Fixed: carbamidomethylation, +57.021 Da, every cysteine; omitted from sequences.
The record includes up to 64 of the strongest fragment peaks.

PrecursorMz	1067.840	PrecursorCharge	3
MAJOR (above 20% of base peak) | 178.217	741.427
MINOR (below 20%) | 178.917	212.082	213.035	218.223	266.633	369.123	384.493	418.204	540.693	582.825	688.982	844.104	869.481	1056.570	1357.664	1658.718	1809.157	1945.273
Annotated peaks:
y3 +QDR	418.204
y6 +PLI	741.427
y7 +Q	869.481
y11	1357.664
b3-NH3	369.123
First choice: QPCASQSSLK(gg)DINWDSSQWQPLIQDR
Confidence in the match: tentative, 60%
Observed mass: 3200.498 Da

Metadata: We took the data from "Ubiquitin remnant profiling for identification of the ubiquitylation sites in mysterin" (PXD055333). The specimen is from Homo sapiens. Digested with trypsin. Data were collected with HCD fragmentation on Orbitrap Fusion Lumos.